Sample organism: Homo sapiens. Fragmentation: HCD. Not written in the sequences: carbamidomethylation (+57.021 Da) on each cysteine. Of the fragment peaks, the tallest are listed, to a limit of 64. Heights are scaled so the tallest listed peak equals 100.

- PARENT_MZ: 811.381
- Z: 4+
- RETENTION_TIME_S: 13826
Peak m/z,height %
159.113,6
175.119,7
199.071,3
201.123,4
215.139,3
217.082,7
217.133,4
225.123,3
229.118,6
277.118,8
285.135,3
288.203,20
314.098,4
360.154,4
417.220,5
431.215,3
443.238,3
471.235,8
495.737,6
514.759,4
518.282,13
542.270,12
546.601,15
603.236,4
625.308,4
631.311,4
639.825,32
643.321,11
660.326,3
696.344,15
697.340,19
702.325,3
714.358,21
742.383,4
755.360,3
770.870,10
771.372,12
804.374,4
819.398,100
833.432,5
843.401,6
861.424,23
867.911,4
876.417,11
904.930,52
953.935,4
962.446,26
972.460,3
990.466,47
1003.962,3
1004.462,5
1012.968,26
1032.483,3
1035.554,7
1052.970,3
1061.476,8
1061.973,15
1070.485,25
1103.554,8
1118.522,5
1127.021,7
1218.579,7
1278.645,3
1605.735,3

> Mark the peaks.
a2	159.113
y1	175.119
int(DT-H2O)	199.071
int(LD-CO)	201.123
int(DT)	217.082
int(LD)	229.118
int(FE)	277.118
int(FH)	285.135
y2	288.203
int(PFD)	360.154
b8++	431.215
a4	443.238
b4	471.235
b9++	495.737
y8++	518.282
b5	542.270
y13+++	546.601
int(PFDQD)	603.236
b6-H2O	625.308
y10-NH3++	631.311
y10++	639.825
b6	643.321
b7-H2O	696.344
y11++	697.340
b7	714.358
y6-NH3	742.383
y12++	770.870
y12++ M+1	771.372
y13++	819.398
a8	833.432
b8	861.424
y14-NH3++	867.911
y14++	876.417
y15++	904.930
y16-NH3++	953.935
y16++	962.446
b9-H2O	972.460
b9	990.466
y17-H2O++	1003.962
y17-NH3++	1004.462
y17++	1012.968
y8	1035.554
y18-H2O++	1061.476
y18-NH3++	1061.973
y18++	1070.485
b10	1103.554
y19-NH3++	1118.522
y19++	1127.021
b11	1218.579
y10	1278.645
b15	1605.735

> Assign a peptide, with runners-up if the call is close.
SVFHATAFELDTDGNPFDQDIYGREELR (confident, 99%)

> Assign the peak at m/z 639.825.
Assignment for m/z 639.825: y10++, i.e. the last 10 residues (QDIYGREELR), charge 2+.

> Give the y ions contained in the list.
y1, y2, y8, y10, y11, y12, y13, y14, y15, y16, y17, y18 and y19.

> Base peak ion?
The peak at m/z 819.398 is y13++: the last 13 residues (PFDQDIYGREELR), charge 2+.

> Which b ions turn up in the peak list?
b4, b5, b6, b7, b8, b9, b10, b11 and b15.